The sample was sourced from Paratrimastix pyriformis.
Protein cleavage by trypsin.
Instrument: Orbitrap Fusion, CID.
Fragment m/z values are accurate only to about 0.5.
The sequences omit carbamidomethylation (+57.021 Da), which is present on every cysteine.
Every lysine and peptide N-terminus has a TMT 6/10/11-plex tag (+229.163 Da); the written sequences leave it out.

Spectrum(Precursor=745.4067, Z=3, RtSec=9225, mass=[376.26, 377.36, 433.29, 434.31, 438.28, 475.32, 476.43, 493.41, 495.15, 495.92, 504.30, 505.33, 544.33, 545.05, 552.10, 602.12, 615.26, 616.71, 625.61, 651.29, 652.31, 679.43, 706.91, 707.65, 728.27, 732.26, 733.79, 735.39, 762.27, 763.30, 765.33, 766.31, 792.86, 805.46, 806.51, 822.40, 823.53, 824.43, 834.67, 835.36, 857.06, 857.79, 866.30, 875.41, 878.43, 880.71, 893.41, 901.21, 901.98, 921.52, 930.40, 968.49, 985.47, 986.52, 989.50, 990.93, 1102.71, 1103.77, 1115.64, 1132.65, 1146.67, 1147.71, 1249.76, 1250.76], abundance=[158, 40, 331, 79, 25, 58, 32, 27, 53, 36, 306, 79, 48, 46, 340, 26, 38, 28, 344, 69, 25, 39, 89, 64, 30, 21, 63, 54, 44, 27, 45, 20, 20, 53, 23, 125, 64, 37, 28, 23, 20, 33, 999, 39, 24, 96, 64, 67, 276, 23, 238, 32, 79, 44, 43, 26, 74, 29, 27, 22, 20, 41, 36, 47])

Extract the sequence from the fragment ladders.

For the precursor at m/z 745.4067 in charge state 3+, the neutral mass is 2233.198 Da.

From a start of water plus a proton (19.018), the y ions read from the C-terminal end:
y1 376.26: +357.24 = K(+229.16)
y2 433.29: +57.03 = G
y3 504.30: +71.01 = A
y4 651.29: +146.99 = F
y5 765.33: +114.04 = N
y6 822.40: +57.07 = G
y7 985.47: +163.07 = Y
y8 1132.65: +147.18 = F
Last y -> MH+ (whole peptide): 1101.56 = a stretch of undetermined residues

From the N-terminus, the b series, with one proton (1.007) as its origin:
b 544.33: +543.32 = a gap, perhaps Q + W, after taking off the terminal +229.16
b 615.26: +70.93 = A
b 762.27: +147.01 = F
b 875.41: +113.14 = L/I
b 989.50: +114.09 = N
b 1102.71: +113.21 = L/I
b 1249.76: +147.05 = F

That gives [543.32 Da]AFLNLFYGNFAGK; these steps do not settle the rest. Each L may be isoleucine.

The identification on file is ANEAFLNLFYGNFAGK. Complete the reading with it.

The gap of 543.32 is [TMT6plex]-ANE, calculated 543.286.
Peptide mass: 2233.194 Da (calculated).

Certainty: very strong
Fragment assignments: 376.26 (y1), 377.36 (y1 isotope), 433.29 (y2), 434.31 (y2 isotope), 504.30 (y3), 505.33 (y3 isotope), 544.33 (b3), 552.10 (b8++), 615.26 (b4), 625.61 (b9++), 651.29 (y4), 652.31 (y4 isotope), 706.91 (b10++), 735.39 (b11++), 762.27 (b5), 763.30 (b5 isotope), 765.33 (y5), 766.31 (y5 isotope), 822.40 (y6), 823.53 (y6 isotope), 866.30 (b13++), 875.41 (b6), 930.40 (b15++), 968.49 (y7-NH3), 985.47 (y7), 986.52 (y7 isotope), 989.50 (b7), 1102.71 (b8), 1103.77 (b8 isotope), 1132.65 (y8), 1249.76 (b9)